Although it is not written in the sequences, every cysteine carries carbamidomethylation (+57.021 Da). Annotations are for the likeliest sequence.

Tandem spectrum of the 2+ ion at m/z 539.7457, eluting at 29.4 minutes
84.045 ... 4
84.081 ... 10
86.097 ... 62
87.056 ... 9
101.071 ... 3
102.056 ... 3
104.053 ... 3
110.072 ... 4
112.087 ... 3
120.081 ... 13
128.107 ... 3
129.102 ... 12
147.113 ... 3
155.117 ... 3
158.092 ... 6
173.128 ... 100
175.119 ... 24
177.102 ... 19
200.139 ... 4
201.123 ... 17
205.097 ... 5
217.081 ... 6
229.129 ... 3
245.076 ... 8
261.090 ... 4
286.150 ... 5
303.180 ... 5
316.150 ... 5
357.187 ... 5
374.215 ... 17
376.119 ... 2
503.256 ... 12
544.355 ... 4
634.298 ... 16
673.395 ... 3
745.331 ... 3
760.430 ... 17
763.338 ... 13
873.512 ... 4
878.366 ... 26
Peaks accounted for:
  175.119 y1
  303.180 y3
  374.215 y4
  503.256 y5
  634.298 y6
  763.338 y7
  878.366 y8
  201.123 b2
  316.150 b3
  158.092 y1-NH3
  229.129 y2-NH3
  286.150 y3-NH3
  357.187 y4-NH3
  745.331 y7-H2O
  173.128 a2
  217.081 internal DE-CO
  245.076 internal DE
  261.090 internal EM
  376.119 internal DEM
  84.045 imm. E-H2O
  86.097 imm. L/I
  102.056 imm. E
  104.053 imm. M
  112.087 imm. R-NH3
Candidates:
- SLDEMEAGAR	99%
Chemical formula: C42H71N13O18S
Monoisotopic mass: 1077.4761 Da
Error: +0.7 ppm
Share of listed intensity explained: 75%
Bond coverage: 7 of 9
Observed mass: 1077.477 Da

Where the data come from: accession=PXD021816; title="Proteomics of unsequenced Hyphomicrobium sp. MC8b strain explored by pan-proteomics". The biological source of the sample is Hyphomicrobium sp. MC8b. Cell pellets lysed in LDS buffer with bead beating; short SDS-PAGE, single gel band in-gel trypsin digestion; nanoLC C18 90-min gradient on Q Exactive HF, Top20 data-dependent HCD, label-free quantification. Conditions of this sample: strain: MC8b; material: cells; medium: mineral minimal medium; time: exponential phase; genome: PRJEB40967. Protein digestion was performed with trypsin. Recorded on Q Exactive HF.